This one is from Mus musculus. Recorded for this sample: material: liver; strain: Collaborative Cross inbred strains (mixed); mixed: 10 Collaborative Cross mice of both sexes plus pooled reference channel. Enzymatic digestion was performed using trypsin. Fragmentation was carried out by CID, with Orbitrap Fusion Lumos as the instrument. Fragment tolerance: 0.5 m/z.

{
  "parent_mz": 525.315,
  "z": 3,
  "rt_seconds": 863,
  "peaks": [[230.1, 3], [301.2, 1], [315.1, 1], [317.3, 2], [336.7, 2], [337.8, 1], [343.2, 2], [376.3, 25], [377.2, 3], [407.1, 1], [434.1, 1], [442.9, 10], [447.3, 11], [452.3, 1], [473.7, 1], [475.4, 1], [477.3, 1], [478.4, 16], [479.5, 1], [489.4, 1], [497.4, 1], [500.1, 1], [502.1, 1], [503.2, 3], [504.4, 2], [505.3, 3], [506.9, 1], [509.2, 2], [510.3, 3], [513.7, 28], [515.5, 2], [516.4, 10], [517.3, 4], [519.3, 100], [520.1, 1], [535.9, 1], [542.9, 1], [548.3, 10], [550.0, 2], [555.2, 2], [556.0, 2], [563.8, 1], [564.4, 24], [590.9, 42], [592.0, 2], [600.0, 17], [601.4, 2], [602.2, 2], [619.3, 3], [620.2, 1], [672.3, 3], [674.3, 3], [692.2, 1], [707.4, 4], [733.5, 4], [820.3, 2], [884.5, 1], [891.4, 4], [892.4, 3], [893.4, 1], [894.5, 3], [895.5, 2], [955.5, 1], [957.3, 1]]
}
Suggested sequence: (tmt)-NIVEQAAATAK(tmt)
Probability correct: 0.99
Explained intensity: 74%
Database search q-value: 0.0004
Protein: Epiplakin (Eppk1, Q8R0W0)
Labelled peaks: 336.7 [y_5-H2O 2+] | 376.3 [y_1] | 377.2 [y_1 isotope] | 442.9 [b_6 2+] | 447.3 [y_2] | 478.4 [b_7 2+] | 513.7 [b_8 2+] | 519.3 [prec-H2O 3+] | 548.3 [y_3] | 564.4 [b_9 2+] | 590.9 [b_10-H2O 2+] | 600.0 [b_10 2+] | 601.4 [y_4-H2O] | 619.3 [y_4] | 620.2 [y_4 isotope]